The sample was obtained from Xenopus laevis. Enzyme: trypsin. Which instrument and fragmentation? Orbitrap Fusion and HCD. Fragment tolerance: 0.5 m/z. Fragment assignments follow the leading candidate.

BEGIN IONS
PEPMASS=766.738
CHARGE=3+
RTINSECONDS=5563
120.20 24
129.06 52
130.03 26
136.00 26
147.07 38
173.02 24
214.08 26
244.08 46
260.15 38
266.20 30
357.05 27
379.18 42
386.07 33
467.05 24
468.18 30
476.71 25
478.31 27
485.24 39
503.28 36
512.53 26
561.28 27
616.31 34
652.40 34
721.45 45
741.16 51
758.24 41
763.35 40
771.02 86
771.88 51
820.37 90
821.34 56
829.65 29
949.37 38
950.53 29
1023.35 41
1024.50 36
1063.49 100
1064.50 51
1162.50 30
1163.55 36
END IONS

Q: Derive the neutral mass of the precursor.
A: Evaluating 3 × (m/z − 1.00728) gives 2297.192 Da.

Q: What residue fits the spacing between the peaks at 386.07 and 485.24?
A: Taking the difference yields 99.17, in agreement with valine (V), residue mass 99.07.

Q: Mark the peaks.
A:
147.07  y_1 +K
260.15  y_2 +I
503.28  y_4 +QD
616.31  y_5 +L
763.35  y_6 +F
820.37  y_7 +G
949.37  y_8 +E
1063.49  y_9 +N
1162.50  y_10 +V
771.02  y_14(2+)
386.07  b_4
485.24  b_5 +V
758.24  b_8 +SDA
476.71  b_10(2+) +PP
1023.35  b_11 +A
512.53  b_11(2+)
129.06  y_1-H2O
357.05  y_3-H2O
468.18  b_5-NH3
244.08  a_3
821.34  y_7 13C
950.53  y_8 13C
1064.50  y_9 13C

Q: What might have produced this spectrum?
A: ASLNVSDAPPALVNEGFLQDIK
Match probability: 99%
Close rivals: nothing close

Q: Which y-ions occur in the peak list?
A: y1, y2, y4, y5, y6, y7, y8, y9, y10 and y14.

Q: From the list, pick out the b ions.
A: b4, b5, b8, b10 and b11.